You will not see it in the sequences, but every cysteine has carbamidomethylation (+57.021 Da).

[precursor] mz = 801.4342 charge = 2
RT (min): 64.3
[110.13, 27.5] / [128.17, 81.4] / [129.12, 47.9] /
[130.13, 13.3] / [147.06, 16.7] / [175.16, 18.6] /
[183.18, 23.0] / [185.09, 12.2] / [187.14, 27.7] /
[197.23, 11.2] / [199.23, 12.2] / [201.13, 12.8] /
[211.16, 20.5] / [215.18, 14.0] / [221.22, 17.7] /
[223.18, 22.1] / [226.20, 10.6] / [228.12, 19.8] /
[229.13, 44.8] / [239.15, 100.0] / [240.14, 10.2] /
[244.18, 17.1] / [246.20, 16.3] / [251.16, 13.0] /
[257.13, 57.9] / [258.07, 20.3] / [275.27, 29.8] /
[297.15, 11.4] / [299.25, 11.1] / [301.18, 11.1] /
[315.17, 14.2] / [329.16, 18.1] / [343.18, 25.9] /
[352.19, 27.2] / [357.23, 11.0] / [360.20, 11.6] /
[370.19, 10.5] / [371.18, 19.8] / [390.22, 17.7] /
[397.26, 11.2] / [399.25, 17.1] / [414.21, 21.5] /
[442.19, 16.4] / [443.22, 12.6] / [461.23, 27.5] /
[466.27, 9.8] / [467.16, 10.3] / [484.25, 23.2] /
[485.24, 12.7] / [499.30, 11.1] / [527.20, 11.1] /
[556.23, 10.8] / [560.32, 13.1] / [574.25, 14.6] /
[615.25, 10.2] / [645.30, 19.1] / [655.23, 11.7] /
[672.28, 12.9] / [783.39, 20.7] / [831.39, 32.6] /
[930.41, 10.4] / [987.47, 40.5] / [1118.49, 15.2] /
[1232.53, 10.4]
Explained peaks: 147.06 y1+; 275.27 y2+; 390.22 y3+; 461.23 y4+; 574.25 y5+; 645.30 y6+; 831.39 y8+; 930.41 y9+; 987.47 y10+; 1118.49 y11+; 1232.53 y12+; 257.13 b2+; 370.19 b3+; 484.25 b4+; 615.25 b5+; 672.28 b6+; 239.15 b2-H2O+; 352.19 b3-H2O+; 466.27 b4-H2O+; 467.16 b4-NH3+; 655.23 b6-NH3+; 128.17 a1+; 229.13 a2+
Interpretation: [+42.0106]-ITLNMGVGEAIADKK (outside chance)
Measured neutral mass: 1600.854 Da

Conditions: The sample originates from Salmonella phage SPN3US. Sample conditions: material: cells; medium: M9CA medium with glucose. Proteolysis was carried out with trypsin. Recorded on Orbitrap Fusion Lumos. Fragment tolerance: 0.5 m/z.